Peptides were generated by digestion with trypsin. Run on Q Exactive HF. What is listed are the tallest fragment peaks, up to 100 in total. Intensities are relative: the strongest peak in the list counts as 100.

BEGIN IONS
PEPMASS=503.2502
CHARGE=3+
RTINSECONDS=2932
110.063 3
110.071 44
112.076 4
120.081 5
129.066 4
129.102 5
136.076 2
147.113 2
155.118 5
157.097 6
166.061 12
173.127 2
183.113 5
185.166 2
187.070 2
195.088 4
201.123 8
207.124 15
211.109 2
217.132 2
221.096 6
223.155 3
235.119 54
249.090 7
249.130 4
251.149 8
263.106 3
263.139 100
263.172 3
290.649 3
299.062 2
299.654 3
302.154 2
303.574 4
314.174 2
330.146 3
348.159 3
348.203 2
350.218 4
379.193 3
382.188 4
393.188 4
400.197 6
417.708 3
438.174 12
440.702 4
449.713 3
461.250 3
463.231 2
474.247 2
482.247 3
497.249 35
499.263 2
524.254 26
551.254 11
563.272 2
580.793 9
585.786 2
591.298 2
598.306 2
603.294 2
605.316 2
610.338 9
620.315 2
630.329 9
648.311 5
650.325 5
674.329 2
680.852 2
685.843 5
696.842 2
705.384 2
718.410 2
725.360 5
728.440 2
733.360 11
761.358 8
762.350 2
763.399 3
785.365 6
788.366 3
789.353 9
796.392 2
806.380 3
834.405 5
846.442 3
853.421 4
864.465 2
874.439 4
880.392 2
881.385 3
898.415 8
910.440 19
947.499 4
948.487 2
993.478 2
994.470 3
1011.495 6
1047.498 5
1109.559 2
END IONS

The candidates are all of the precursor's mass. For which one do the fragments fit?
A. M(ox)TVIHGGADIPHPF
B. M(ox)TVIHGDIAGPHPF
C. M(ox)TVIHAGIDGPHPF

Candidate A.

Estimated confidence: firm, 99%
Assigned peaks:
110.071	H immonium
120.081	F immonium
129.066	GA internal
173.127	TV-CO internal
183.113	TV-H2O internal
187.070	AD internal
195.088	HG internal
201.123	TV internal
207.124	PH-CO internal
221.096	a2
223.155	IH-CO internal
235.119	PH internal
249.090	b2
249.130	y4^2
251.149	IH internal
263.139	y2
290.649	b5-H2O^2
299.654	b5^2
330.146	b3-H2O
348.159	b3
348.203	IPH internal
350.218	VIH internal
382.188	y3-H2O
400.197	y3
440.702	b9-H2O^2
449.713	b9^2
461.250	b4
463.231	DIPH internal
497.249	y4
524.254	y10^2
580.793	y11^2
598.306	b5
610.338	y5
630.329	y12^2
680.852	y13^2
725.360	y6
796.392	y7
834.405	b9-CH4SO
853.421	y8
880.392	b9-H2O
898.415	b9
910.440	y9
947.499	b10-CH4SO
993.478	b10-H2O
1011.495	b10
1047.498	y10